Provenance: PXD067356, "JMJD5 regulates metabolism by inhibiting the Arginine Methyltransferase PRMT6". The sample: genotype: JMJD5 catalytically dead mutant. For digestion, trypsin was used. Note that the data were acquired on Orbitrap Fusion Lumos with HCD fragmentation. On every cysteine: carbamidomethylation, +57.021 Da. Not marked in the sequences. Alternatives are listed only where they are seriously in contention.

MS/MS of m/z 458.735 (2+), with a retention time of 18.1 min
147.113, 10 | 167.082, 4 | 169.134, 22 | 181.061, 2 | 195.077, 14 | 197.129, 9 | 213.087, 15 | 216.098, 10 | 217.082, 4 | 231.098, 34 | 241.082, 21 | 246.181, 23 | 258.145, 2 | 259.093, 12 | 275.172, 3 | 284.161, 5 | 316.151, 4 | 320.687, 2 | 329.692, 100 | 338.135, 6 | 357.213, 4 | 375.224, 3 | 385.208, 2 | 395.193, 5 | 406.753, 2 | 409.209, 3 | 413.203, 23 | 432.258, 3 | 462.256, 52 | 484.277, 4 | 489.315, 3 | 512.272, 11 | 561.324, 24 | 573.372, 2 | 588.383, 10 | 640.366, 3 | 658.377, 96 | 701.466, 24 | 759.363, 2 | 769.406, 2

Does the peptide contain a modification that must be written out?
No modification to report.

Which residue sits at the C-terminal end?
That is lysine (K).

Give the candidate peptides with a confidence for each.
EEPVSEVK 99%

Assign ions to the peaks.
147.113 → y1 +K
246.181 → y2 +V
375.224 → y3 +E
462.256 → y4 +S
561.324 → y5 +V
658.377 → y6 +P
329.692 → y6++
259.093 → b2 +EE
357.213 → y3-H2O
640.366 → y6-H2O
320.687 → y6-H2O++
769.406 → y7-H2O
385.208 → y7-H2O++
241.082 → b2-H2O
338.135 → b3-H2O
231.098 → a2
169.134 → PV-CO internal
197.129 → PV internal
217.082 → SE internal
284.161 → PVS internal
316.151 → VSE internal
413.203 → EPVS internal
512.272 → PVSEV internal

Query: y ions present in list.
y1, y2, y3, y4, y5 and y6.

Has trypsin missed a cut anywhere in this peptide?
Missed sites: 0.